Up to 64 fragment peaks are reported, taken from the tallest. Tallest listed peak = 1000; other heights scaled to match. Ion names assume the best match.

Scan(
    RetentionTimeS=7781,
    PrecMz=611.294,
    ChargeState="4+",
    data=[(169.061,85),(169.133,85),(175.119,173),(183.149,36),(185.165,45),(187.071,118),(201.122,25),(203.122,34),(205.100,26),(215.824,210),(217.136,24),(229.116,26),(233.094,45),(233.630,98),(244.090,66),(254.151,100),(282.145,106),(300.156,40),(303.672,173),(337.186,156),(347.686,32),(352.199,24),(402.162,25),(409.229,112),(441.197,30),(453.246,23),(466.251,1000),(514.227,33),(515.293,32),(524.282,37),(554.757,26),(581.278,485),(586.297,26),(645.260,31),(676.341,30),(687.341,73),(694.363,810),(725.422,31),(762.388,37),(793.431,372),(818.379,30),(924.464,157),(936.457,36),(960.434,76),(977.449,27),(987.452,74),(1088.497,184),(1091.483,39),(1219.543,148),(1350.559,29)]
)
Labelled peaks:
* 169.06 = b(2)-H2O
* 175.12 = y(1)
* 187.07 = b(2)
* 201.12 = int LD-CO
* 205.10 = int MT-CO
* 229.12 = int LD
* 233.09 = int MT
* 233.63 = y(4) 2+
* 244.09 = int DQ
* 282.15 = b(3)-H2O
* 300.16 = b(3)
* 347.69 = y(6) 2+
* 352.20 = int TIH
* 402.16 = int TGDQ
* 409.23 = y(3)
* 453.25 = int TTIH
* 466.25 = y(4)
* 581.28 = y(5)
* 694.36 = y(6)
* 793.43 = y(7)
* 924.46 = y(8)
* 936.46 = b(9)-H2O
Interpretation: EGLMTTIHAYTGDQMVLDGPHR, very likely
Mods: none
Chemical formula: C104H164N30O34S2
Calculated mass: 2441.1468 Da
Matched intensity: 68%
Bond coverage: 9 of 21
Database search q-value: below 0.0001
Protein match: Glyceraldehyde-3-phosphate dehydrogenase (gapC, Q8DVV3)
Residues: 173-194
Species: Streptococcus mutans
Precursor neutral mass: 2441.147 Da
Order not fixed by the main ion series: E1-G2, M4-Q14, P20-H21

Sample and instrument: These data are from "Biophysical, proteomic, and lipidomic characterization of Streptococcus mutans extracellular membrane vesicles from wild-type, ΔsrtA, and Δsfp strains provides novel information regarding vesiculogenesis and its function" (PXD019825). Source species: Streptococcus mutans serotype C. Experimental condition: material: cytoplasmic membrane; medium: Terleckyj defined medium; genotype: wild type. Digestion enzyme: trypsin. Data acquired on Q Exactive HF.